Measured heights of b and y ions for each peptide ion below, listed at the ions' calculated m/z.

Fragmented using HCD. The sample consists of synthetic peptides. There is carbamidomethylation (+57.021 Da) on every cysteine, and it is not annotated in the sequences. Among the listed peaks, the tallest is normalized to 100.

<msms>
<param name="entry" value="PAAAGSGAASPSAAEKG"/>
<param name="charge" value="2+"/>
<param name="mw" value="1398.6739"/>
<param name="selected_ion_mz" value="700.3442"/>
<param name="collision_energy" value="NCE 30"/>
<mz_values>1302.6284 1231.5913 1196.5542 1160.5542 1089.5171 1067.5116 1032.4956 996.4745 945.4636 925.4374 888.4421 817.4050 746.3679 741.3526 659.3359 654.3206 616.2993 583.2834 562.2831 512.2463 475.2511 455.2249 404.2140 368.1928 333.1768 311.1714 240.1343 204.1343 169.0972</mz_values>
<intensity_values>12 39 17 39 64 10 31 9 46 5 18 35 38 18 55 18 7 16 3 8 7 14 16 16 12 50 100 31 64</intensity_values>
<ion>"y_16" "y_15" "b_15" "y_14" "y_13" "b_14" "y_12" "b_13" "y_11" "b_12" "y_10" "y_9" "y_8" "b_10" "y_7" "b_9" "y_15 2+" "b_8" "y_6" "b_7" "y_5" "b_6" "y_4" "b_5" "y_3" "b_4" "b_3" "y_2" "b_2"</ion>
</msms>

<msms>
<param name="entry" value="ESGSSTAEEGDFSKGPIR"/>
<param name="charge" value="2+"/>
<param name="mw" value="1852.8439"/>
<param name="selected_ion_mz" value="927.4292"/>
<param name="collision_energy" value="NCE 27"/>
<mz_values>1679.7395 1493.7230 1469.6027 1412.5812 1406.6910 1305.6433 1284.4862 1234.6062 1105.5636 1050.3859 976.5211 935.3589 878.3374 862.9080 819.3919 804.4727 790.8812 749.2948 747.3652 703.8492 657.4042 653.3253 620.2522 617.8068 570.3722 442.2773 385.2558 361.1354 175.1190</mz_values>
<intensity_values>6 23 5 10 34 59 4 76 82 13 100 9 15 46 59 41 18 12 39 29 29 11 8 4 17 62 12 5 24</intensity_values>
<ion>"b_17" "y_14" "b_15" "b_14" "y_13" "y_12" "b_13" "y_11" "y_10" "b_11" "y_9" "b_10" "b_9" "y_17 2+" "y_16 2+" "y_7" "y_15 2+" "b_8" "y_14 2+" "y_13 2+" "y_6" "y_12 2+" "b_7" "y_11 2+" "y_5" "y_4" "y_3" "b_4" "y_1"</ion>
</msms>

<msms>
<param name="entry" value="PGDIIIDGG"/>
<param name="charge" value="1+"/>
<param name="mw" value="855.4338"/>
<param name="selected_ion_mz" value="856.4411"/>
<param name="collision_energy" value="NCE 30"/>
<mz_values>724.3876 609.3607 496.2766 474.2558 383.1925 361.1718 270.1085 248.0877 155.0815</mz_values>
<intensity_values>13 13 62 2 100 2 67 2 2</intensity_values>
<ion>"b_7" "b_6" "b_5" "y_5" "b_4" "y_4" "b_3" "y_3" "b_2"</ion>
</msms>

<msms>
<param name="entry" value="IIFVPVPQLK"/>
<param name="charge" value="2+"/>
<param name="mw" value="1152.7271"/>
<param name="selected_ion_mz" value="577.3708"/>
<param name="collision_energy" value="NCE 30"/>
<mz_values>927.5662 780.4978 681.4294 584.3766 485.3082 473.3122 390.7525 374.2438 341.2183 260.1969 227.1754 147.1128</mz_values>
<intensity_values>45 16 100 2 59 4 2 44 15 2 60 3</intensity_values>
<ion>"y_8" "y_7" "y_6" "y_5" "y_4" "b_4" "y_7 2+" "b_3" "y_6 2+" "y_2" "b_2" "y_1"</ion>
</msms>

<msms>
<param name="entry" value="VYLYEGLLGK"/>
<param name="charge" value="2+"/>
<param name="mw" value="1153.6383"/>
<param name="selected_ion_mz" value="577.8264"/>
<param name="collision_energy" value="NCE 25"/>
<mz_values>1055.5771 892.5139 838.4345 779.4298 616.3665 539.2864 528.2922 487.3239 446.7606 430.3024 376.2231 317.2183 263.1390 204.1343</mz_values>
<intensity_values>15 100 1 57 18 2 6 10 7 1 16 5 76 7</intensity_values>
<ion>"y_9" "y_8" "b_7" "y_7" "y_6" "b_4" "y_9 2+" "y_5" "y_8 2+" "y_4" "b_3" "y_3" "b_2" "y_2"</ion>
</msms>

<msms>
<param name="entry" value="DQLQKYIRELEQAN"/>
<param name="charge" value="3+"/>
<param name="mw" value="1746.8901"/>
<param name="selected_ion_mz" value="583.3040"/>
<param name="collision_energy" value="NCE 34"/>
<mz_values>808.4255 776.3937 772.9070 708.8777 644.3564 613.3304 587.8144 523.2931 485.2354 357.1768 244.0928 204.0979 133.0608</mz_values>
<intensity_values>4 2 19 24 7 1 6 2 3 12 44 15 100</intensity_values>
<ion>"b_13 2+" "b_6" "b_12 2+" "b_11 2+" "b_10 2+" "b_5" "b_9 2+" "b_8 2+" "b_4" "b_3" "b_2" "y_2" "y_1"</ion>
</msms>

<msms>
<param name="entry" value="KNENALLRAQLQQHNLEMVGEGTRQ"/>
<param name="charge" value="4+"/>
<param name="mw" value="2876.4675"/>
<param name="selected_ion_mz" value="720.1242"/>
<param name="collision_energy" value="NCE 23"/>
<mz_values>917.1315 877.4196 746.3792 744.3953 711.3725 667.6923 647.3107 624.6782 586.9835</mz_values>
<intensity_values>40 20 20 60 100 100 60 40 40</intensity_values>
<ion>"y_24 3+" "y_8" "y_7" "b_19 3+" "b_18 3+" "b_17 3+" "y_6" "b_16 3+" "b_15 3+"</ion>
</msms>

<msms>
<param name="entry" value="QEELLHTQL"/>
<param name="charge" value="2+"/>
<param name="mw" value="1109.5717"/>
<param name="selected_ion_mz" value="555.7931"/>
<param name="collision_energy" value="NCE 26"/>
<mz_values>982.5204 853.4778 851.4258 750.3781 724.4352 613.3192 611.3511 500.2351 498.2671 490.2458 426.2165 387.1510 361.2082 260.1605 258.1085 132.1019</mz_values>
<intensity_values>25 100 35 12 60 7 97 8 85 42 7 15 29 18 38 44</intensity_values>
<ion>"y_8" "y_7" "b_7" "b_6" "y_6" "b_5" "y_5" "b_4" "y_4" "b_8 2+" "b_7 2+" "b_3" "y_3" "y_2" "b_2" "y_1"</ion>
</msms>

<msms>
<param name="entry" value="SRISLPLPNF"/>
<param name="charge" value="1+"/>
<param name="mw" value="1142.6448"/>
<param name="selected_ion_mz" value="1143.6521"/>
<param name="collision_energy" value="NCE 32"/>
<mz_values>978.5731 767.4774 700.4028 587.3188 557.3406 444.2565 377.1819 357.2245 280.1292 244.1404</mz_values>
<intensity_values>19 22 9 45 26 13 100 5 6 6</intensity_values>
<ion>"b_9" "b_7" "y_6" "y_5" "b_5" "b_4" "y_3" "b_3" "y_2" "b_2"</ion>
</msms>

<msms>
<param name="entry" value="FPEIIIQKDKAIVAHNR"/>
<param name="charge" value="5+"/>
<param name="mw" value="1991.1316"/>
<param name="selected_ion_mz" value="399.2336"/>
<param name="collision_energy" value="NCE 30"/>
<mz_values>1023.5694 908.5425 780.4475 753.4492 709.4104 696.9072 640.3651 596.3263 583.3441 576.3358 540.3299 512.2883 502.6352 497.2579 487.2551 464.9405 454.7749 426.2208 390.7274 384.5596 374.1711 355.2088 298.6668 289.1619 249.1326 245.1284 213.6140 175.1190</mz_values>
<intensity_values>5 5 17 9 18 19 18 65 6 36 11 14 14 100 35 36 12 55 13 11 53 11 24 26 23 21 26 35</intensity_values>
<ion>"y_9" "y_8" "y_7" "y_13 2+" "y_6" "y_12 2+" "y_11 2+" "y_5" "y_15 3+" "y_10 2+" "y_14 3+" "y_9 2+" "y_13 3+" "y_4" "b_4" "y_12 3+" "y_8 2+" "y_3" "y_7 2+" "y_10 3+" "b_3" "y_6 2+" "y_5 2+" "y_2" "y_4 2+" "b_2" "y_3 2+" "y_1"</ion>
</msms>